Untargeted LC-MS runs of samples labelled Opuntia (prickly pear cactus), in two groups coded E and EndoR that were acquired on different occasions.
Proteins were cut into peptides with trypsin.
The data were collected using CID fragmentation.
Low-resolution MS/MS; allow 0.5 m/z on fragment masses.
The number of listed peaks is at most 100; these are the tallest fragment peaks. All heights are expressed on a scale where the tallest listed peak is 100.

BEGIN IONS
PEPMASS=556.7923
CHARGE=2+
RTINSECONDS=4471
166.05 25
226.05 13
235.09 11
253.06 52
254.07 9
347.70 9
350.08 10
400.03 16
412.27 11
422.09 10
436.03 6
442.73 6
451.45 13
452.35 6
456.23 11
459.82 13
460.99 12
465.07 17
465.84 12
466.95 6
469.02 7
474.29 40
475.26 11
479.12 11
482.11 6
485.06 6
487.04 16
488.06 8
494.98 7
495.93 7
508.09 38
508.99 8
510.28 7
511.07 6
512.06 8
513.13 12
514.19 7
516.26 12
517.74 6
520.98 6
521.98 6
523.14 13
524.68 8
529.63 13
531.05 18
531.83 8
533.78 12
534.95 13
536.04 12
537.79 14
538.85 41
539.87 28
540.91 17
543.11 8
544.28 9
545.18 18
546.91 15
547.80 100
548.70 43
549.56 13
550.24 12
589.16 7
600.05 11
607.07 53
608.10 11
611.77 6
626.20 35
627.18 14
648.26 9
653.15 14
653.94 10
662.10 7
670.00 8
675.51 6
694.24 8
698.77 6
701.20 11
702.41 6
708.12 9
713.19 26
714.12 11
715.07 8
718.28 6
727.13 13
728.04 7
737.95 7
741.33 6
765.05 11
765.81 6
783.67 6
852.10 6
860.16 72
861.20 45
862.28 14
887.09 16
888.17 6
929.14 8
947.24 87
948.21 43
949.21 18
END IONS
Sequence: KPWTLSFSF
Estimated probability: 0.99
Mods: none | Chemical formula: C56H77N11O13 | Calculated mass: 1111.5702 Da | Precursor mass error: -0.2 ppm | Share of listed intensity explained: 43% | Bond coverage: 7 of 8 | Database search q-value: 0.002 | Measured neutral mass: 1111.570 Da | Cleavage: one end was not made by the enzyme | Residues the ladder does not order: K1-P2
What each peak is: y1+ (166.05), y2+ (253.06), y3+ (400.03), y4+ (487.04), y5+ (600.05), y6+ (701.20), y7+ (887.09), b2+ (226.05), b3+ (412.27), b4+ (513.13), b5+ (626.20), b6+ (713.19), b7+ (860.16), b8+ (947.24), b8++ (474.29), y4-H2O+ (469.02), b4-H2O+ (494.98), prec-H2O++ (547.80), b5+ isotope (627.18), b6+ isotope (714.12), b7+ isotope (861.20), y7+ isotope (888.17), b8+ isotope (948.21)